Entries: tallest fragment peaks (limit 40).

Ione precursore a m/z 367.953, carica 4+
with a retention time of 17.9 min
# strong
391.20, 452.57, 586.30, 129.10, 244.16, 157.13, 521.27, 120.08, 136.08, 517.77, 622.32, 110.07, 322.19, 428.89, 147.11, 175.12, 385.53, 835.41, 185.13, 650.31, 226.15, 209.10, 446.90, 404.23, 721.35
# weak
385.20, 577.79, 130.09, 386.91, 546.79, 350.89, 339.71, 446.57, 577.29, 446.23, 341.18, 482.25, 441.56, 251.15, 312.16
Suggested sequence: IALHAKNAEYNPK - near certain
PTMs: none; Bond coverage: 10 of 12
Annotation: {"110.07": "immonium H", "129.10": "y1-H2O", "130.09": "y1-NH3", "136.08": "immonium Y", "147.11": "y1", "157.13": "a2", "185.13": "b2", "209.10": "int HA", "226.15": "y2-H2O", "244.16": "y2", "251.15": "int LH", "322.19": "int ALH", "341.18": "y3-NH3", "391.20": "y10^3+", "428.89": "y11^3+", "441.56": "b12^3+", "452.57": "y12^3+", "482.25": "y8^2+", "517.77": "y9^2+", "521.27": "y4", "577.29": "y10-H2O^2+", "586.30": "y10^2+", "650.31": "y5", "721.35": "y6"}

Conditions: Conditions of this sample: run type: standard. Precursor fragmentation: HCD. Origin: chemical peptide synthesis.